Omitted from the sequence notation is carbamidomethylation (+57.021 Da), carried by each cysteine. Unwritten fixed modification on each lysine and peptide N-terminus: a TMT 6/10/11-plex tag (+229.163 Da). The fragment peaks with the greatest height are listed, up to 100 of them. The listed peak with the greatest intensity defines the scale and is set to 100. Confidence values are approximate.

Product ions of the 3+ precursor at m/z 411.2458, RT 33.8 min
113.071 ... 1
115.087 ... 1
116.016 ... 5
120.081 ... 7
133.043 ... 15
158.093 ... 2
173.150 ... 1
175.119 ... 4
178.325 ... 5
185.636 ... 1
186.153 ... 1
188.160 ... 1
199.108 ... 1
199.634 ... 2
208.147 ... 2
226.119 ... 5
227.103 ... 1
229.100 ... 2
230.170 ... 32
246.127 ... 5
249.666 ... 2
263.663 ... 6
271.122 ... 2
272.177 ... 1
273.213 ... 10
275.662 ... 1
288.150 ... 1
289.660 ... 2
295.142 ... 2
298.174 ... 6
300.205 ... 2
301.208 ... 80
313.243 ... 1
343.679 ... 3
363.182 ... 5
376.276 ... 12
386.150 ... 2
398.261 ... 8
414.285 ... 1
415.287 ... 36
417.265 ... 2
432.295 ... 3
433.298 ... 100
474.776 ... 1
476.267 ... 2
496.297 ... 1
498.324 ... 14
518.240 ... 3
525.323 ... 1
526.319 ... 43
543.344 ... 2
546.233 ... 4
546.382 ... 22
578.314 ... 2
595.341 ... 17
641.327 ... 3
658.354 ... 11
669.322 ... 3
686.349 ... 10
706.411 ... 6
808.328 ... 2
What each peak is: 133.043 -> imm. C(cam) | 226.119 -> int(PQ) | 230.170 -> intact tag | 273.213 -> a1 | 301.208 -> b1 | 376.276 -> y1 | 386.150 -> int(PQC) | 398.261 -> b2 | 415.287 -> y2-H2O | 433.298 -> y2 | 498.324 -> a3 | 526.319 -> b3 | 546.382 -> y3 | 658.354 -> a4 | 669.322 -> b4-NH3 | 686.349 -> b4 | 706.411 -> y4
Rank 1: APQCLGK
Estimated confidence: very high
Other candidates: none found
Mods: only the fixed ones | Precursor error: -0.4 ppm | Bonds covered: 6 of 6 | From protein: Heterogeneous nuclear ribonucleoprotein U (HNRNPU, Q00839) | Position in protein: 559-565 | Species: Homo sapiens | Observed mass: 1230.716 Da

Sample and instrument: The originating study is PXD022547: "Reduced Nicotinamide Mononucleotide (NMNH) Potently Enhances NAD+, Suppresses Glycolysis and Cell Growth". Organism: Homo sapiens. Sample details: material: cultured cells. Protein digestion was performed with trypsin. Instrument: Orbitrap Fusion Lumos (fragmentation by HCD).